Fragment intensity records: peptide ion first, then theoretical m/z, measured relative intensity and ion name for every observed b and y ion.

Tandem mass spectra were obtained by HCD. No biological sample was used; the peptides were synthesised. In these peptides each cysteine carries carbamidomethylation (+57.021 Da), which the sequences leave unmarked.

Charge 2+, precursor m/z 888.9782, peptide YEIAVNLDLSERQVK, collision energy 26
147.113 36 y1+
293.113 90 b2+
406.197 45 b3+
477.234 40 b4+
530.341 21 y4+
576.303 30 b5+
601.330 27 y10++
686.383 61 y12++
742.925 54 y13++
746.416 36 y6+
766.391 21 b13++
859.500 50 y7+
918.457 20 b8+
974.527 58 y8+
1087.611 29 y9+
1201.654 100 y10+
1300.722 40 y11+
1371.759 21 y12+
1403.717 25 b12+

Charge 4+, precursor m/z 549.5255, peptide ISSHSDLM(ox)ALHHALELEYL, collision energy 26
132.102 48 y1+
201.123 2 b2+
295.165 31 y2+
425.214 2 b4+
472.894 2 b13+++
479.719 2 b9++
510.589 3 b14+++
512.246 1 b5+
553.603 42 b15+++
591.298 39 b16+++
604.790 1 b11++
627.273 3 b6+
634.312 75 b17+++
673.320 9 b12++
688.667 7 b18+++
708.838 11 b13++
740.357 1 b7+
765.380 18 b14++
829.901 84 b15++
886.443 47 b16++
950.965 100 b17++
958.430 2 b9+
1071.514 1 b10+
1208.573 1 b11+

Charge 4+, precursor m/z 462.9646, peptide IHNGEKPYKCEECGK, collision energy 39
147.113 57 y1+
204.134 55 y2+
251.150 82 b2+
364.165 93 y3+
455.691 16 y7++
493.208 29 y4+
537.223 23 y8++
549.241 21 b13+++
551.257 10 b5+
585.750 43 y9++
622.250 27 y5+
742.829 11 y12++
782.281 100 y6+
910.376 42 y7+
1073.439 19 y8+
1170.492 19 y9+

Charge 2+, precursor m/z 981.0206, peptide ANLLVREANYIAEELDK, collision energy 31
147.113 61 y1+
186.087 23 b2+
262.140 100 y2+
299.171 34 b3+
375.224 77 y3+
412.255 16 b4+
491.277 12 b9++
504.266 69 y4+
511.324 6 b5+
572.809 46 b10++
629.351 26 b11++
633.309 45 y5+
664.870 21 b12++
667.425 14 b6+
704.346 73 y6+
729.391 17 b13++
775.396 3 y13++
793.912 11 b14++
796.468 12 b7+
817.430 25 y7+
831.938 7 y14++
867.505 21 b8+
888.481 8 y15++
907.968 6 b16++
945.502 6 y16++
1094.536 10 y9+
1144.611 67 b10+
1165.573 9 y10+
1257.695 90 b11+
1294.616 10 y11+
1328.732 48 b12+
1450.717 8 y12+
1457.775 50 b13+
1549.786 3 y13+
1586.817 53 b14+
1699.901 19 b15+
1814.928 16 b16+

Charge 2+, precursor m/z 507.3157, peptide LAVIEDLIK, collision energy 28
147.113 28 y1+
185.128 69 b2+
284.197 18 b3+
415.255 17 y7++
730.435 61 y6+
829.503 100 y7+
900.540 36 y8+

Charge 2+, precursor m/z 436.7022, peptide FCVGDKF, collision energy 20
166.086 12 y1+
294.181 6 y2+
308.106 70 b2+
354.163 2 b6++
363.168 14 y6++
407.175 11 b3+
409.208 4 y3+
464.196 1 b4+
466.230 42 y4+
565.298 100 y5+
579.223 5 b5+
707.318 6 b6+
725.329 28 y6+

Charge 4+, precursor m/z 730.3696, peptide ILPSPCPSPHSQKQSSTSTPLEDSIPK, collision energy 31
147.113 5 y1+
227.175 53 b2+
244.166 100 y2+
357.250 2 y3+
444.282 13 y4+
449.748 66 y8++
500.271 9 y9++
674.330 17 b19+++
688.351 20 y6+
706.681 2 b20+++
751.045 5 y21+++
801.435 13 y7+
804.388 10 y22+++
836.739 68 y23+++
865.750 15 y24+++
866.428 16 b16++
892.438 13 b25+++
898.101 59 y25+++
916.952 4 b17++
916.965 4 y17++
999.536 10 y9+
1034.021 11 y19++
1086.568 11 y10+
1126.064 37 y21++
1187.615 6 y11+
1254.605 9 y23++
1274.647 5 y12+
1361.679 6 y13+

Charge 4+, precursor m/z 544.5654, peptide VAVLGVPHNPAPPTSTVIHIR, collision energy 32
171.113 43 b2+
175.119 4 y1+
213.135 1 y3++
269.677 2 y4++
270.181 26 b3+
288.203 3 y2+
319.211 2 y5++
369.735 2 y6++
374.221 1 y10+++
383.265 1 b4+
413.251 2 y7++
425.262 9 y3+
430.251 1 y12+++
440.287 2 b5+
444.259 1 b9++
463.775 1 y8++
512.301 11 y9++
513.951 1 y14+++
528.303 1 b11++
538.346 20 y4+
539.355 6 b6+
546.302 5 y15+++
560.827 100 y10++
596.346 1 y11++
598.332 2 y17+++
630.019 1 b19+++
636.027 1 y18+++
637.414 8 y5+
644.872 3 y12++
701.894 1 y13++
738.462 7 y6+
770.423 2 y14++
818.950 6 y15++
819.454 6 b17++
825.494 12 y7+
868.484 1 y16++
887.510 1 b9+
896.995 2 y17++
926.542 8 y8+
953.536 2 y18++
1023.595 22 y9+
1055.600 1 b11+
1120.647 17 y10+
1191.684 1 y11+
1288.737 5 y12+
1402.780 1 y13+

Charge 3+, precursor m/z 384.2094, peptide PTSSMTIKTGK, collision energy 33
147.113 24 y1+
199.108 24 b2+
204.134 36 y2+
217.142 2 y4++
273.684 3 y5++
286.140 6 b3+
305.182 100 y3+
324.208 7 y6++
373.172 34 b4+
389.728 9 y7++
433.277 79 y4+
476.760 12 y9++
504.212 8 b5+
527.284 6 y10++
546.361 43 y5+
605.260 4 b6+
647.409 74 y6+
718.344 1 b7+
778.449 23 y7+
865.481 29 y8+
952.513 7 y9+

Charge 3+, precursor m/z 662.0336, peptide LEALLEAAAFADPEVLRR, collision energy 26
175.119 1 y1+
243.134 43 b2+
314.171 40 b3+
385.238 19 y6++
427.255 19 b4+
442.751 1 y7++
478.270 2 y8++
540.339 6 b5+
543.373 1 y4+
551.804 6 y9++
587.322 12 y10++
622.841 20 y11++
658.359 39 y12++
669.382 2 b6+
722.881 78 y13++
740.419 2 b7+
769.468 24 y6+
779.423 83 y14++
811.456 1 b8+
835.965 34 y15++
871.483 100 y16++
882.493 1 b9+
884.495 1 y7+
936.005 15 y17++

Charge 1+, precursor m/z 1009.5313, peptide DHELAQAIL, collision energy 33
132.102 1 y1+
245.186 1 y2+
253.093 49 b2+
316.223 1 y3+
382.136 100 b3+
444.282 1 y4+
495.220 51 b4+
566.257 44 b5+
694.315 32 b6+
765.353 40 b7+
878.437 7 b8+
894.504 1 y8+